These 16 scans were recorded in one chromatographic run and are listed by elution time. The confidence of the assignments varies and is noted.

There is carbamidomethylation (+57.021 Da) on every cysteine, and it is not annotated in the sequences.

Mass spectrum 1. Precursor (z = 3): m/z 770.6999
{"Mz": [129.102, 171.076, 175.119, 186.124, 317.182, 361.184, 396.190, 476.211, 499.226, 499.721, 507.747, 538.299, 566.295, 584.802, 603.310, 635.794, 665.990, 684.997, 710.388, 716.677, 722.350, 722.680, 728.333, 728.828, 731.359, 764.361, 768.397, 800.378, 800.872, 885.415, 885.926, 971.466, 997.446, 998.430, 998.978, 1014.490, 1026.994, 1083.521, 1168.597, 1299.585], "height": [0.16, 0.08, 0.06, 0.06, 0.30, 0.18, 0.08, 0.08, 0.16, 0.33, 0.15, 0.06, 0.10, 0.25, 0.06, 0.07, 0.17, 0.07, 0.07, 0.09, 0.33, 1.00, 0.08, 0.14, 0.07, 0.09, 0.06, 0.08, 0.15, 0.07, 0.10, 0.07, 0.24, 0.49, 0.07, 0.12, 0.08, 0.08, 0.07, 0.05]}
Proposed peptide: no reliable match
Precursor neutral mass: 2309.078 Da

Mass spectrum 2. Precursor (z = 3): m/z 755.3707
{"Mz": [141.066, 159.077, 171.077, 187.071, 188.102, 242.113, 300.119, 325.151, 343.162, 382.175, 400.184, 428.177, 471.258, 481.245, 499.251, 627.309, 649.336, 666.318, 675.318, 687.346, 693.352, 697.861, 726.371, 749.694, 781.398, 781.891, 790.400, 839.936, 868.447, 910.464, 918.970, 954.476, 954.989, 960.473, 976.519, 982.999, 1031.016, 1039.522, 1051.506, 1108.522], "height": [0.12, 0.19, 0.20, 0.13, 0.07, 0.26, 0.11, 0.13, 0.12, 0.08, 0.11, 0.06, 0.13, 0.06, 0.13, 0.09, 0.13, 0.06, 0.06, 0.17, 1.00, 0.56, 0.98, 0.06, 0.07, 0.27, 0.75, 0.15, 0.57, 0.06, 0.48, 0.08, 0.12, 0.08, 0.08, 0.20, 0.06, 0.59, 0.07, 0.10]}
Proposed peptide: GEP[+15.9949]GATGVQGPP[+15.9949]GPAGEEGKRGAR (35%)
Precursor neutral mass: 2263.090 Da
Matched peaks:
649.336 → y13++
697.861 → y14++
726.371 → y15++
790.400 → y16++
839.936 → y17++
868.447 → y18++
918.970 → y19++
982.999 → y21++
1039.522 → y22++
693.352 → y22+++
187.071 → b2
300.119 → b3
428.177 → b5
781.398 → y16-H2O++
781.891 → y16-NH3++
910.464 → y19-NH3++
1031.016 → y22-NH3++
159.077 → a2
400.184 → a5
749.694 → prec-NH3+++
171.077 → int P[+15.9949]G
242.113 → int P[+15.9949]GA
325.151 → int GPP[+15.9949]G
343.162 → int P[+15.9949]GAT
499.251 → int P[+15.9949]GATGV

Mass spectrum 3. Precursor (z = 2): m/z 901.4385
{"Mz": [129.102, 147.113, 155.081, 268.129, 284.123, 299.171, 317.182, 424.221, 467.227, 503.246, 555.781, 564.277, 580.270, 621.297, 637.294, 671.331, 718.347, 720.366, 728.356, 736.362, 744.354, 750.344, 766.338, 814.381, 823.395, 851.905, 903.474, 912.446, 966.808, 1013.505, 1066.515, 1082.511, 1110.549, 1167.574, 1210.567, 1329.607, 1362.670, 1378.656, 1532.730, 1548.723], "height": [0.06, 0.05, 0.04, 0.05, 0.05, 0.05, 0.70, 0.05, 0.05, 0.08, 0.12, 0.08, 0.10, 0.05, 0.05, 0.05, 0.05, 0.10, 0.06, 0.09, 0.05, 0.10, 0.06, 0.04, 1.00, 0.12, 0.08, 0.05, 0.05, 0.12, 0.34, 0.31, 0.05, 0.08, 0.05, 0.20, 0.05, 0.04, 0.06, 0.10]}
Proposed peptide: VGPP[+15.9949]GPAGAP[+15.9949]GP[+15.9949]AGPAGEP[+15.9949]GK (65%); or VGP[+15.9949]PGPAGAP[+15.9949]GP[+15.9949]AGPAGEP[+15.9949]GK (5%)
The site of the modification is ambiguous.
Precursor neutral mass: 1800.862 Da
Matched peaks (top candidate):
147.113 → y1
317.182 → y3
503.246 → y5
671.331 → y7
728.356 → y8
912.446 → y10
1082.511 → y12
1210.567 → y14
1378.656 → y16
718.347 → y17++
1548.723 → y18
823.395 → y19++
851.905 → y20++
424.221 → b5
720.366 → b9
299.171 → y3-H2O
814.381 → y19-H2O++
129.102 → a2
155.081 → int GP
268.129 → int GPP[+15.9949]
284.123 → int P[+15.9949]GP[+15.9949]
467.227 → int P[+15.9949]GPAGA

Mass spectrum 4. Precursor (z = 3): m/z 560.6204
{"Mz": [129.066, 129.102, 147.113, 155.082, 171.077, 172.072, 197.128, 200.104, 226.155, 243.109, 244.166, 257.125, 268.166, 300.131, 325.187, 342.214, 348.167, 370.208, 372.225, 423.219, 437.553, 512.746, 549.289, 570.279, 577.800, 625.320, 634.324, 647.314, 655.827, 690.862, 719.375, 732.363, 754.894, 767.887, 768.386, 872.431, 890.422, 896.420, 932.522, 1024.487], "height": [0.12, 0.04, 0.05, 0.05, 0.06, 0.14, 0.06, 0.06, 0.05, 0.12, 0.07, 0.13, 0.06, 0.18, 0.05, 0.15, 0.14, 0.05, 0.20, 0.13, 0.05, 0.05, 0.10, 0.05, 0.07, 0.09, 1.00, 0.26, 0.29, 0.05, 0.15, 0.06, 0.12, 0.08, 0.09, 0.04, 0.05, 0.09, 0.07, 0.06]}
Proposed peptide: no confident match
Precursor neutral mass: 1678.839 Da

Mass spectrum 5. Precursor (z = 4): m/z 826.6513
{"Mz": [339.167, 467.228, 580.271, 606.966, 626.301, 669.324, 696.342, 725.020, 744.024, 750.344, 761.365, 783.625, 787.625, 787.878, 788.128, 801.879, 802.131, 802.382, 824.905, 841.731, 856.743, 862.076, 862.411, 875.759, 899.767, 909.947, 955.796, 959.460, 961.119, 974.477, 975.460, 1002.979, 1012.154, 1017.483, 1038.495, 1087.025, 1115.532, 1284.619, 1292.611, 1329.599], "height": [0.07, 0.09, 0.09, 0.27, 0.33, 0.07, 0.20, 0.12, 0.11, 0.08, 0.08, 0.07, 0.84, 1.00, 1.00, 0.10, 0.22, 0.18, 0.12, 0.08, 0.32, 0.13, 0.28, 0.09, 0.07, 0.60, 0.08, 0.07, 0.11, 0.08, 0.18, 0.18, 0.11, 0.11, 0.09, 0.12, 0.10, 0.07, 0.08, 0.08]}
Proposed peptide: VGP[+15.9949]P[+15.9949]GPAGAP[+15.9949]GPAGPAGEP[+15.9949]GKEGP[+15.9949]PGLRGDP[+15.9949]GSHGR (30%)
Precursor neutral mass: 3302.576 Da
Matched peaks:
626.301 → y6
696.342 → y14++
824.905 → y16++
909.947 → y18++
606.966 → y18+++
974.477 → y19++
1002.979 → y20++
1038.495 → y21++
1087.025 → y22++
725.020 → y22+++
1115.532 → y23++
744.024 → y23+++
1284.619 → y27++
856.743 → y27+++
1012.154 → y33+++
787.625 → y34++++
801.879 → y35++++
339.167 → int P[+15.9949]GPA
467.228 → int P[+15.9949]GPAGA
787.878 → y34++++ iso1
788.128 → y34++++ iso2
802.131 → y35++++ iso1
802.382 → y35++++ iso2

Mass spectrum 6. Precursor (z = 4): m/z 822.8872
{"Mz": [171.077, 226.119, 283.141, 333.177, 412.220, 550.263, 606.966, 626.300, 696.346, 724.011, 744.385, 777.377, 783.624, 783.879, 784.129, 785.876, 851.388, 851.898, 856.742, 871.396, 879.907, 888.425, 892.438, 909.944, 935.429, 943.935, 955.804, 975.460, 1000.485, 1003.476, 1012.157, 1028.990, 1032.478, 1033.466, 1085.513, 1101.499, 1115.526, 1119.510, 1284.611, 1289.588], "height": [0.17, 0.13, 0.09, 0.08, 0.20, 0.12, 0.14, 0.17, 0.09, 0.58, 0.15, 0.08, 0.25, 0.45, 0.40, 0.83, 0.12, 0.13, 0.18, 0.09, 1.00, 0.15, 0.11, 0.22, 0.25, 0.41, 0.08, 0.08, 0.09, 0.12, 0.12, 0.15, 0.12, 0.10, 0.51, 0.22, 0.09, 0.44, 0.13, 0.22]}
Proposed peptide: GPAGPP[+15.9949]GPP[+15.9949]GASGSP[+15.9949]GLQGMP[+15.9949]GERGGP[+15.9949]GSP[+15.9949]GP[+15.9949]KGEK (40%)
Precursor neutral mass: 3287.520 Da
Matched peaks:
333.177 → y3
744.385 → y7
1115.526 → y12
785.876 → y16++
851.388 → y17++
879.907 → y18++
943.935 → y19++
1000.485 → y20++
1028.990 → y21++
1085.513 → y22++
724.011 → y22+++
226.119 → b3
283.141 → b4
550.263 → b7
888.425 → b11
975.460 → b12
1032.478 → b13
1119.510 → b14
1289.588 → b16
871.396 → y18-NH3++
935.429 → y19-NH3++
1101.499 → b14-H2O
171.077 → int P[+15.9949]G
412.220 → int P[+15.9949]GLQ

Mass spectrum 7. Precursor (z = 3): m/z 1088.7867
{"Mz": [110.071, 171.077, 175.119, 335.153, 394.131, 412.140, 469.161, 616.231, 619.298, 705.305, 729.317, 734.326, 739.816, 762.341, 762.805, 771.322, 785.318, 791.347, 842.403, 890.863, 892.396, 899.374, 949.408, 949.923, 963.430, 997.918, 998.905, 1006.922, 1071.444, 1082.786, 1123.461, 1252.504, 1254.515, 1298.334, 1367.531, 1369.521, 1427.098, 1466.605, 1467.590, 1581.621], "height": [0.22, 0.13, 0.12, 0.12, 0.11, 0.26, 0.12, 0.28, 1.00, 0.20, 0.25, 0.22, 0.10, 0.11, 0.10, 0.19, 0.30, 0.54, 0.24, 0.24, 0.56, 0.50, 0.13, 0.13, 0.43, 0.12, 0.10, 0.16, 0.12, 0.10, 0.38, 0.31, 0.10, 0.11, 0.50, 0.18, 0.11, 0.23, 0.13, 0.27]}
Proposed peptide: CNHGFILSHNNDCIDVDECATGN[+0.9840]GNLCR picked at isotope +1 (70%)
Precursor neutral mass: 3263.338 Da (M+1 peak)
Matched peaks:
175.119 → y1
335.153 → y2
619.298 → y5
734.326 → y6
791.347 → y7
892.396 → y8
963.430 → y9
1123.461 → y10
1252.504 → y11
1367.531 → y12
1466.605 → y13
1581.621 → y14
412.140 → b3
469.161 → b4
616.231 → b5
729.317 → b6
842.403 → b7
705.305 → b12++
785.318 → b13++
899.374 → b15++
394.131 → b3-H2O
890.863 → b15-NH3++
997.918 → b17-NH3++
110.071 → immonium H

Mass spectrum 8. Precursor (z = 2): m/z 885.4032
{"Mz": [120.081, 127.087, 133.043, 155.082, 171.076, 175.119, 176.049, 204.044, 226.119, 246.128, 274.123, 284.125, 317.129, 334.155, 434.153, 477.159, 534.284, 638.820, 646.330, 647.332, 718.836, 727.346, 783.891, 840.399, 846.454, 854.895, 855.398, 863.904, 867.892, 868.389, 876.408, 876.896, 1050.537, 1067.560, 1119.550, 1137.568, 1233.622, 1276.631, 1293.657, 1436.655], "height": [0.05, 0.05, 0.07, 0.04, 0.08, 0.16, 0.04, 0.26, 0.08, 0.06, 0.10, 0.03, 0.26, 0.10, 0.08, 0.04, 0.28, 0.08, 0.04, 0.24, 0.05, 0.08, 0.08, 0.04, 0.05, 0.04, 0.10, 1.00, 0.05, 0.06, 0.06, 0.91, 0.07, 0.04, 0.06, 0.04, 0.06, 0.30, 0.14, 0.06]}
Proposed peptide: [+43.0058]-CLCPEGFSLSSTGRR (40%)
Precursor neutral mass: 1768.792 Da
Matched peaks:
175.119 → y1
1067.560 → y10
534.284 → y10++
1293.657 → y12
647.332 → y12++
727.346 → y13++
783.891 → y14++
204.044 → b1
317.129 → b2
477.159 → b3
646.330 → y6-NH3
1050.537 → y10-NH3
1276.631 → y12-NH3
638.820 → y12-NH3++
1436.655 → y13-NH3
718.836 → y13-NH3++
176.049 → a1
876.408 → prec-H2O++
876.896 → prec-NH3++
246.128 → int LC-CO
274.123 → int LC
284.125 → int PEG
120.081 → immonium F
133.043 → immonium C(cam)

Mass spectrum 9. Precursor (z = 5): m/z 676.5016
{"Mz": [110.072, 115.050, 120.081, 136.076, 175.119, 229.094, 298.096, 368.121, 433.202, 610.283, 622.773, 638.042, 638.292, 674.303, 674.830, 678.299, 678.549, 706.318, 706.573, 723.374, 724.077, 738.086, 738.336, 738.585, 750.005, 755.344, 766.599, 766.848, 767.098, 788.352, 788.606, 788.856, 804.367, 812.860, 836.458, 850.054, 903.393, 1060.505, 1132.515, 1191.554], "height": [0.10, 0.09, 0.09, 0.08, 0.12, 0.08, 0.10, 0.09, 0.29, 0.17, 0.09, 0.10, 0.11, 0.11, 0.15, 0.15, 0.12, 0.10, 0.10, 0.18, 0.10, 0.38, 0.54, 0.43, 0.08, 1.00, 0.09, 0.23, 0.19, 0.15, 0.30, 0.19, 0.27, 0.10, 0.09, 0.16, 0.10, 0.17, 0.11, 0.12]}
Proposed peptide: GGNSNGALCHFPFLYNNRN[+0.9840]YTDCTSEGRR (45%); or GGNSNGALCHFPFLYNN[+0.9840]RNYTDCTSEGRR (15%); or GGNSNGALCHFPFLYN[+0.9840]NRNYTDCTSEGRR (10%); or GGNSN[+0.9840]GALCHFPFLYNNRNYTDCTSEGRR (10%)
The site of the modification is ambiguous.
Precursor neutral mass: 3377.472 Da
Matched peaks (top candidate):
175.119 → y1
433.202 → y7++
622.773 → y10++
1132.515 → y18++
755.344 → y18+++
804.367 → y19+++
850.054 → y20+++
903.393 → y21+++
115.050 → b2
229.094 → b3
110.072 → immonium H
120.081 → immonium F
136.076 → immonium Y

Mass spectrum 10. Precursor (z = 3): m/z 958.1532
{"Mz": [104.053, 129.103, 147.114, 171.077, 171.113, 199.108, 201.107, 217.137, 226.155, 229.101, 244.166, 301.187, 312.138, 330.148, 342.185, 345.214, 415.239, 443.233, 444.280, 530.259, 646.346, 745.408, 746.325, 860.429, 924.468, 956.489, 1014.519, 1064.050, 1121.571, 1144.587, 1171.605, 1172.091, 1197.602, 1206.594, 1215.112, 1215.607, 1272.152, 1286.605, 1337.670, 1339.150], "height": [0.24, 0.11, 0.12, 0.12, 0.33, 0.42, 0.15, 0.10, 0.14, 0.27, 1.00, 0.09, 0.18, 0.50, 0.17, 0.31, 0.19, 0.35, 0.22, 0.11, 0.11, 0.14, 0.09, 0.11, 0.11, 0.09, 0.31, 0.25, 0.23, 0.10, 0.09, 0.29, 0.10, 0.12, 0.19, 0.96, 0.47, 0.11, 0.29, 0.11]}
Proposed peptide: TPMLSTDVSTAREPEIGNLN[+0.9840]VSDVTPK (90%); or TPMLSTDVSTAREPEIGN[+0.9840]LNVSDVTPK (10%)
The site of the modification is ambiguous.
Mods: deamidation on N20; Precursor neutral mass: 2871.438 Da; Order not shown by the fragments: S9-I16, G17-L19, S22-D23
Matched peaks (top candidate):
147.114 → y1
244.166 → y2
345.214 → y3
444.280 → y4
646.346 → y6
745.408 → y7
860.429 → y8
1144.587 → y11
1014.519 → y19++
1064.050 → y20++
1121.571 → y21++
1172.091 → y22++
1215.607 → y23++
1272.152 → y24++
1337.670 → y25++
924.468 → y26+++
199.108 → b2
330.148 → b3
443.233 → b4
530.259 → b5
129.103 → y1-H2O
226.155 → y2-H2O
956.489 → y9-NH3
1206.594 → y23-H2O++
312.138 → b3-H2O
171.113 → a2
415.239 → a4
201.107 → int PM-CO
229.101 → int PM
342.185 → int PML
104.053 → immonium M

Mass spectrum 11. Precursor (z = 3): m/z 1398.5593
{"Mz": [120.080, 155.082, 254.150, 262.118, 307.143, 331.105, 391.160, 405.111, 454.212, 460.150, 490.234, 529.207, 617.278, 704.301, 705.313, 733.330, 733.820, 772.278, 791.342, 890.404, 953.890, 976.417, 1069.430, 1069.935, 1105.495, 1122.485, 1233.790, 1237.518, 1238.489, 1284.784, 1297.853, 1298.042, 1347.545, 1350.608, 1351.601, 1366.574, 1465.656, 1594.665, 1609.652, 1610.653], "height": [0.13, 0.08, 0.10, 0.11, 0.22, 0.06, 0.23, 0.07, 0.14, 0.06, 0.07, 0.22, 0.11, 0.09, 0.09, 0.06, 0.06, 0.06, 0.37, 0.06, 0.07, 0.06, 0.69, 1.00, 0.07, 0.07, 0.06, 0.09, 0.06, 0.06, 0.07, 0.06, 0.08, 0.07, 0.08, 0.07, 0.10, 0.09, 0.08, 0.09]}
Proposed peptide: FNEVSQKCEDIDECSTIPGVCDGGECTNTVSSYFCK picked at isotope +1 (70%)
Precursor neutral mass: 4192.656 Da (M+1 peak)
Matched peaks:
307.143 → y2
454.212 → y3
617.278 → y4
704.301 → y5
791.342 → y6
890.404 → y7
1105.495 → y9
1366.574 → y11
1609.652 → y14
1069.430 → y19++
262.118 → b2
391.160 → b3
490.234 → b4
705.313 → b6
1122.485 → b9
1237.518 → b10
1350.608 → b11
1594.665 → b13
976.417 → b8-NH3
155.082 → int PG
254.150 → int PGV
529.207 → int PGVCD
120.080 → immonium F
1069.935 → y19++ iso1
1351.601 → b11 iso1
1610.653 → y14 iso1

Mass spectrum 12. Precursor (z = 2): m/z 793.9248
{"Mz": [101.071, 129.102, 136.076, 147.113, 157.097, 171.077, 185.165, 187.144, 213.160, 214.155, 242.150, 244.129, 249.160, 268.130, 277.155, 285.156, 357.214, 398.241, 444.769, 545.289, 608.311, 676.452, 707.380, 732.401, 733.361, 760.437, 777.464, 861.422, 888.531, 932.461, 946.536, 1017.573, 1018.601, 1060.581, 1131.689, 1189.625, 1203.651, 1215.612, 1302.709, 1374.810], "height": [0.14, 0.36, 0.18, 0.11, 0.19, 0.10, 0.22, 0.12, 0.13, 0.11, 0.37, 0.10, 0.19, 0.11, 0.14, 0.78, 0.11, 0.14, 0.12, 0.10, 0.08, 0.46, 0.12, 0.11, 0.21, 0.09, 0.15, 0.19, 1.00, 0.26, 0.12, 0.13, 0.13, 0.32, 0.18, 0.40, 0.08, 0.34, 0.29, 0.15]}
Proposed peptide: [+43.0058]-IQIEGDPDFRLIK (85%)
Mods: carbamylation on the N-terminus; Precursor neutral mass: 1585.835 Da; Order not shown by the fragments: G5-D6, P7-D8, F9-I12
Matched peaks:
147.113 → y1
676.452 → y5
888.531 → y7
444.769 → y7++
1060.581 → y9
1189.625 → y10
1302.709 → y11
157.097 → b1
285.156 → b2
398.241 → b3
707.380 → y12-NH3++
268.130 → b2-NH3
129.102 → a1
214.155 → int QI-CO
242.150 → int QI
101.071 → immonium Q

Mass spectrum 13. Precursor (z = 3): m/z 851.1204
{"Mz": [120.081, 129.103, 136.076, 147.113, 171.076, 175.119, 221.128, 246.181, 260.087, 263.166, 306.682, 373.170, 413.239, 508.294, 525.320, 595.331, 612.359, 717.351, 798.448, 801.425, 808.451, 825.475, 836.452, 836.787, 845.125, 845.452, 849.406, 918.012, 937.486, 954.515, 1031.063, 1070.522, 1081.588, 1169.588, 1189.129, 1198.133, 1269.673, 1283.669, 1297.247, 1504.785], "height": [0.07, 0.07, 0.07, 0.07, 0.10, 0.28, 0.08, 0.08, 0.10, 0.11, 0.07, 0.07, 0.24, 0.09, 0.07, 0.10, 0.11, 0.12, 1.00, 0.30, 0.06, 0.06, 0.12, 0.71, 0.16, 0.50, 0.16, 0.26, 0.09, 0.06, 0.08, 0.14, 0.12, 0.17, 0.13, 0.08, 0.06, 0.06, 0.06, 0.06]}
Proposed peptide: [+43.0058]-DTLTSRPAQGVITTLENVSPPRR (75%)
Precursor neutral mass: 2550.339 Da
Matched peaks:
175.119 → y1
525.320 → y4
263.166 → y4++
612.359 → y5
306.682 → y5++
825.475 → y7
413.239 → y7++
954.515 → y8
1269.673 → y11
918.012 → y17++
798.448 → y22+++
260.087 → b2
373.170 → b3
717.351 → b6
1070.522 → b10
1169.588 → b11
1189.129 → b22++
508.294 → y4-NH3
595.331 → y5-NH3
808.451 → y7-NH3
937.486 → y8-NH3
1031.063 → y19-NH3++
1081.588 → y20-NH3++
845.125 → prec-H2O+++
845.452 → prec-NH3+++

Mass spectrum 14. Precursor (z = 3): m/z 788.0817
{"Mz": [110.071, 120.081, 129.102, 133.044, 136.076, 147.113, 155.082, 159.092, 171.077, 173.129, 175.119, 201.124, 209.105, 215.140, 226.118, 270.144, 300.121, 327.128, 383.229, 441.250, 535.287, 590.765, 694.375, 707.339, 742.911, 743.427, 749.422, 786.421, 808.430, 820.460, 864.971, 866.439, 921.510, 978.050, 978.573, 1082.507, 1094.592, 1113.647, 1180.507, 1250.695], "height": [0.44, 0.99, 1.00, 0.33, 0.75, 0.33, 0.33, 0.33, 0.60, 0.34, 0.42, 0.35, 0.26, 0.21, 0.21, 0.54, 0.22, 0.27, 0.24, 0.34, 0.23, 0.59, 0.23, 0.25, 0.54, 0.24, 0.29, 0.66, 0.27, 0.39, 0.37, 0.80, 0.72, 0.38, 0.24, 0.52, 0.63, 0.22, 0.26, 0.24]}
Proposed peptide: KVNIKEVYSFASEPNDVFFK picked at isotope +1 (55%)
Precursor neutral mass: 2361.223 Da (M+1 peak)
Matched peaks:
147.113 → y1
441.250 → y3
866.439 → y7
1082.507 → y9
129.102 → y1-H2O
327.128 → int PND
120.081 → immonium F
136.076 → immonium Y

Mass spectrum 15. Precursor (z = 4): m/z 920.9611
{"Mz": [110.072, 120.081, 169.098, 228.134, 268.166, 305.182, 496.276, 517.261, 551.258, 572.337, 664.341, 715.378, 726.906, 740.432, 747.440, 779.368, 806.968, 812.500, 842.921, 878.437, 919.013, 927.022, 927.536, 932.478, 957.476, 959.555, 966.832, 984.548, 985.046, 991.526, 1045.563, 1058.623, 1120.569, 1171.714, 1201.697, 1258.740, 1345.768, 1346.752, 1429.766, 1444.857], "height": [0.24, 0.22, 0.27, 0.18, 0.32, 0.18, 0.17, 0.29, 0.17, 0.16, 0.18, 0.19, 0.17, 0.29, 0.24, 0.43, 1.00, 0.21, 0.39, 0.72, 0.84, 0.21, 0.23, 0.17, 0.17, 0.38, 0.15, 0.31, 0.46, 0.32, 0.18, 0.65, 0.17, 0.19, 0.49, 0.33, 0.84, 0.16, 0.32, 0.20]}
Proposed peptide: no confident match
Precursor neutral mass: 3679.815 Da

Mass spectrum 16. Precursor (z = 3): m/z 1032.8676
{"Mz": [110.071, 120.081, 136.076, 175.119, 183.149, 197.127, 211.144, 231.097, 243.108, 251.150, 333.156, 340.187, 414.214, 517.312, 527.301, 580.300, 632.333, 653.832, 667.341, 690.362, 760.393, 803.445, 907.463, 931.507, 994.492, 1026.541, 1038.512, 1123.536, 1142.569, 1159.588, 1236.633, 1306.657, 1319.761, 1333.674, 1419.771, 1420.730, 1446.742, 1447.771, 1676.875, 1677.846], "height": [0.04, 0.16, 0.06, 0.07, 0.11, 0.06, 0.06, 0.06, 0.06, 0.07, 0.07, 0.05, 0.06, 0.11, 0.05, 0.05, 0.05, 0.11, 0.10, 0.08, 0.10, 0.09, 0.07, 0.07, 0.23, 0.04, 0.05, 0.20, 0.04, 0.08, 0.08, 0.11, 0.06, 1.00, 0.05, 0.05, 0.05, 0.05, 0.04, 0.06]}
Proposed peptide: IHYLYLQNNFITELPLESFQN[+0.9840]ATGLR picked at isotope +1 (90%)
Mods: deamidation on N21; Precursor neutral mass: 3095.581 Da (M+1 peak); Order not shown by the fragments: I1-H2, I11-E13, A22-L25
Matched peaks:
175.119 → y1
517.312 → y5
632.333 → y6
760.393 → y7
907.463 → y8
994.492 → y9
1123.536 → y10
1236.633 → y11
1333.674 → y12
667.341 → y12++
1446.742 → y13
251.150 → b2
414.214 → b3
527.301 → b4
690.362 → b5
803.445 → b6
931.507 → b7
1159.588 → b9
580.300 → b9++
1306.657 → b10
653.832 → b10++
1142.569 → b9-NH3
1026.541 → prec-H2O+++
183.149 → int LP-CO
211.144 → int LP
231.097 → int TE
243.108 → int QN
340.187 → int ELP
110.071 → immonium H
120.081 → immonium F
136.076 → immonium Y

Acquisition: Taxonomy: Mus musculus. Conditions of this sample: material: extracellular matrix deposited by neonatal dermal fibroblasts; genotype: Spag17 heterozygous; extract: decellularized matrix, urea solubilized, deglycosylated, Lys-C/trypsin digest. Enzymatic digestion was performed using trypsin. MS instrument: LTQ Orbitrap Velos.